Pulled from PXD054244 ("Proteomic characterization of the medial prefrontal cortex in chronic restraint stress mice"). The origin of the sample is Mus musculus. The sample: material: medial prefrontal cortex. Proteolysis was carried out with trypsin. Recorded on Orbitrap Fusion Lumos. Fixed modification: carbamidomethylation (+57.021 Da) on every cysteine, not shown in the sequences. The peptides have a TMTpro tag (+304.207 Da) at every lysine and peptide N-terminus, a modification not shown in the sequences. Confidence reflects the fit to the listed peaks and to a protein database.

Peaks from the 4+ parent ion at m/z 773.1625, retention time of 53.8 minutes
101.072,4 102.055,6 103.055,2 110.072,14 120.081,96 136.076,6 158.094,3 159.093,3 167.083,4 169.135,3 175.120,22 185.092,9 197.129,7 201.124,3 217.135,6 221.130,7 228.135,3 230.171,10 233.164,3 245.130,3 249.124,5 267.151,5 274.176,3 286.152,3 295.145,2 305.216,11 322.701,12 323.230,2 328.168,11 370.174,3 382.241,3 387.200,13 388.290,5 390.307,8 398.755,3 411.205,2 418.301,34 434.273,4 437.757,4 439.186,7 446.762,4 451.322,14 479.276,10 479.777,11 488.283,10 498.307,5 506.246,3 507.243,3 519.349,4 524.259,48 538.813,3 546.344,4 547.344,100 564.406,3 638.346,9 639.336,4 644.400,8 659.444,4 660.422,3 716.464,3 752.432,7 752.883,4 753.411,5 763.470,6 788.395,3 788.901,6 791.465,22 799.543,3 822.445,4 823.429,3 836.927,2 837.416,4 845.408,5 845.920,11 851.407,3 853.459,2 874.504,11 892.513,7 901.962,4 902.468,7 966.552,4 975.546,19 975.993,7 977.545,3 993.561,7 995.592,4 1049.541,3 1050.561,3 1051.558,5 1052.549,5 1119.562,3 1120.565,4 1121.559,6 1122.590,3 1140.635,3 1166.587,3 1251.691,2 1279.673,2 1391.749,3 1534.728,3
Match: IEPFTTFFLNANDGKFDHPDR
Chance of being right: 90%
Chemical formula: C130[13C]14H211N31[15N]4O40
Mass error: +9.9 ppm
Share of listed intensity explained: 63%
Bond coverage: 14 of 20
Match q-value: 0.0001
Source protein: Neurobeachin (Nbea, Q9EPN1)
Taxon: Mus musculus
Observed mass: 3088.621 Da
Annotation: y1 (175.12), y3 (387.20), y4 (524.26), y8(2+) (638.35), y10(2+) (752.88), y11(2+) (788.40), y13(2+) (901.96), b1 (418.30), b2 (547.34), b3 (644.40), b4 (791.47), b5 (892.51), b6 (993.56), b7 (1140.64), y1-NH3 (158.09), y3-NH3 (370.17), y4-H2O (506.25), b5-H2O (874.50), b6-H2O (975.55), a1 (390.31), a2 (519.35), a4 (763.47), int(PF-CO) (217.14), int(FT-CO) (221.13), int(LN) (228.14), int(PF) (245.13), int(FT) (249.12), int(FF-CO) (267.15), int(FF) (295.15), int(DGKF) (752.43), immonium E (102.06), immonium H (110.07), immonium F (120.08), tag ion (305.22), y13(2+)+i (902.47)